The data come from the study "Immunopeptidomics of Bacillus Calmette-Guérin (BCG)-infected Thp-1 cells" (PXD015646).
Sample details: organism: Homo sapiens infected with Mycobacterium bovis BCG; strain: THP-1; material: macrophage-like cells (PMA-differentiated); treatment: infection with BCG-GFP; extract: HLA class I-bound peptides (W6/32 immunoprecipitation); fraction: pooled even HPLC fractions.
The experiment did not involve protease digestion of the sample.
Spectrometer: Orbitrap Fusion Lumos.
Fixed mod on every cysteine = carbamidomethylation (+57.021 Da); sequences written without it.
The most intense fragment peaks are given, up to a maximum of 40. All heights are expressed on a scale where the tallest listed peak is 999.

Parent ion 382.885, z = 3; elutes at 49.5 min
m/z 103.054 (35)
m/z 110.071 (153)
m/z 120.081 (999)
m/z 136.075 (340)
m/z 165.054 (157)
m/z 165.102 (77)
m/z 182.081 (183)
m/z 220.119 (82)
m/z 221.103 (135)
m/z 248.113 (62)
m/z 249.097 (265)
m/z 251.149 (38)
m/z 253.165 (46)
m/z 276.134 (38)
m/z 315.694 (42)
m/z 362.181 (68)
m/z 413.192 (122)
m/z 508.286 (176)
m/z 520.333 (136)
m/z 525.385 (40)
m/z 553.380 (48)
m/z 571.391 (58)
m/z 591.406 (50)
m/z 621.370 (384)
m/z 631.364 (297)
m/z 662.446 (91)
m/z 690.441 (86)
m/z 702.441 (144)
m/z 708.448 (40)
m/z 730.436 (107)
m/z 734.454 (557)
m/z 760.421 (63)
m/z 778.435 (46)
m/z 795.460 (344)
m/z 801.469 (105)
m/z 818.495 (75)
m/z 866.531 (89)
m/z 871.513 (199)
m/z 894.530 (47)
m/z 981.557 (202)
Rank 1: FQHLLRVAY (confidence 0.99)
Mods: none
From protein: Ras and Rab interactor 1 (RIN1, Q13671)
Residues: 624-632
Order taken from the database: F1-Q2
Marked peaks:
| m/z | ion |
|---|---|
| 110.071 | immonium H |
| 120.081 | immonium F |
| 136.075 | immonium Y |
| 182.081 | y1 |
| 251.149 | HL internal |
| 276.134 | b2 |
| 413.192 | b3 |
| 508.286 | y4 |
| 520.333 | HLLR internal |
| 621.370 | y5 |
| 734.454 | y6 |
| 778.435 | b6-17 |
| 795.460 | b6 |
| 866.531 | a7 |
| 871.513 | y7 |
| 894.530 | b7 |